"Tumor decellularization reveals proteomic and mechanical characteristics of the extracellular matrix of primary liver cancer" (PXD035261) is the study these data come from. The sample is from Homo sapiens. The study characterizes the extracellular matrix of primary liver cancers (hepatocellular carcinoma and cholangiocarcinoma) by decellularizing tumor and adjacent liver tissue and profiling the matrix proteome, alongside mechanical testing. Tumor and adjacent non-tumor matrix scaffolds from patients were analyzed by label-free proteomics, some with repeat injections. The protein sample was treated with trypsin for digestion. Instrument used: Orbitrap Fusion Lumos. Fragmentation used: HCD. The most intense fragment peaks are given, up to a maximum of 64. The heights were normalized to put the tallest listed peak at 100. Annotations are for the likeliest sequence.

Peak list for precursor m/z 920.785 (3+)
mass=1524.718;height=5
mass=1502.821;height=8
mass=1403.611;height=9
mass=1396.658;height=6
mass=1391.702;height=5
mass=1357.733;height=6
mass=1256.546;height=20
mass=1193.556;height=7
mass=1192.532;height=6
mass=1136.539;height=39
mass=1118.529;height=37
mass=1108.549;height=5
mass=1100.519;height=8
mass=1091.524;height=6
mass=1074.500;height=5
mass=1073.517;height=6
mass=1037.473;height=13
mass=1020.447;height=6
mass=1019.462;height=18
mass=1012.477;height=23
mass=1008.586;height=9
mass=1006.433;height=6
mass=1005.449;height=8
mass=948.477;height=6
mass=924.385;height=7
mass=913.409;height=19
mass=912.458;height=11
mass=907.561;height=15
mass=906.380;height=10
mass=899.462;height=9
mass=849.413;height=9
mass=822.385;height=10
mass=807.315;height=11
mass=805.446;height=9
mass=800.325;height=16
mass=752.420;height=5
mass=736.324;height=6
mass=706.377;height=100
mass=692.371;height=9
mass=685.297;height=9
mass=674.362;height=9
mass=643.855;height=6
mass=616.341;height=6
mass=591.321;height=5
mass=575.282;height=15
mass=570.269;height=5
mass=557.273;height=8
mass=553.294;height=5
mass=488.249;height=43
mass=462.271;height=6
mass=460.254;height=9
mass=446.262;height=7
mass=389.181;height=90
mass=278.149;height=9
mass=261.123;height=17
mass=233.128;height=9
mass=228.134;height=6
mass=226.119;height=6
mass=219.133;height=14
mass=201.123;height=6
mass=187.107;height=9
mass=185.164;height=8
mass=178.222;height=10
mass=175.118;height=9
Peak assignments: [(175.118, "y(1)"), (570.269, "y(4)"), (685.297, "y(5)"), (800.325, "y(6)"), (913.409, "y(7)"), (1012.477, "y(8)"), (1256.546, "y(10)"), (1403.611, "y(11)"), (1019.462, "y(17)++"), (907.561, "b(9)"), (643.855, "b(12)++"), (1357.733, "b(13)"), (736.324, "y(6)-CH4SO"), (849.413, "y(7)-CH4SO"), (948.477, "y(8)-CH4SO")]
Putative IDs:
- LLKPAEAALYTDAFN(deam)EVIDDFM(ox)TR (strong)
Modifications: deamidation on N15 and oxidation on M22; Formula: C124H190N28O41S; From protein: Sterol 26-hydroxylase, mitochondrial (CYP27A1, Q02318); Protein positions: 165-188; Protein's organism: Homo sapiens; Observed mass: 2759.333 Da